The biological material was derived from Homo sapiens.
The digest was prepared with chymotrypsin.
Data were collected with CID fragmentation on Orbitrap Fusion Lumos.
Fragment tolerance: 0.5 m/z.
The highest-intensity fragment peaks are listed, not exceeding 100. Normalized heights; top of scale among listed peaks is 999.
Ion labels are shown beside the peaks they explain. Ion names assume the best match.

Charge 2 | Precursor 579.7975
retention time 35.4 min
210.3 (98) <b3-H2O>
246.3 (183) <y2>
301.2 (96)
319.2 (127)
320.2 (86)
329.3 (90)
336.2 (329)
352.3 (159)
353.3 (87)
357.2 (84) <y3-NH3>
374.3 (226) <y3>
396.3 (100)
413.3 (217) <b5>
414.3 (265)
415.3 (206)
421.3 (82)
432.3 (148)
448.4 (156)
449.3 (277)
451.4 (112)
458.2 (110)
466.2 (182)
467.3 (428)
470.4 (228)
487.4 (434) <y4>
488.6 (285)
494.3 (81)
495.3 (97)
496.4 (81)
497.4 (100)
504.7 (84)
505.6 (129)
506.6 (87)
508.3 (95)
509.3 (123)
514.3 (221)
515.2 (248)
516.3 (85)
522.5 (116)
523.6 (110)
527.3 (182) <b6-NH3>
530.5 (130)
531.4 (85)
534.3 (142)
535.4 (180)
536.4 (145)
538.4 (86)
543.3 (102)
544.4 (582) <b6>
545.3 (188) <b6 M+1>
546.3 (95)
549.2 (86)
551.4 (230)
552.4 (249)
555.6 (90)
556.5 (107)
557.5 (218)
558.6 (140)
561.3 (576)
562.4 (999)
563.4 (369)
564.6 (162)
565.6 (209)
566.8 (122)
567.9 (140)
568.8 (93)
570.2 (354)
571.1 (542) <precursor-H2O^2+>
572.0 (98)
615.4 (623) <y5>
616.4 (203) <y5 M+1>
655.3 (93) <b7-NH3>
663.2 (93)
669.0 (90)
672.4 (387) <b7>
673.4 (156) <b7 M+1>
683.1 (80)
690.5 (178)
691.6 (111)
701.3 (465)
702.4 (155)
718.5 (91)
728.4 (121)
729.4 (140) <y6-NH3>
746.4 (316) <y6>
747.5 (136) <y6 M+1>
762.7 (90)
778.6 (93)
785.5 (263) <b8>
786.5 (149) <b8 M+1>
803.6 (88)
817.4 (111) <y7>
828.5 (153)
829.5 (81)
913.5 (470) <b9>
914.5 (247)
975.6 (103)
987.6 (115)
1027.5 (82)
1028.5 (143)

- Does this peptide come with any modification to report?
  No reportable modification.

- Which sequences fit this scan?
  GGLNAMQLQNL (0.99)

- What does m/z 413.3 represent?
  That's b5 at m/z 413.3, in other words the first 5 residues (GGLNA), charge 1+.

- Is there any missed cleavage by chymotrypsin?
  Missed after L3 and L8; count 2.

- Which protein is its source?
  CUGBP Elav-like family member 1 (CELF1, Q92879), residues 254 to 264.

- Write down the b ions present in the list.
  b5, b6, b7, b8 and b9.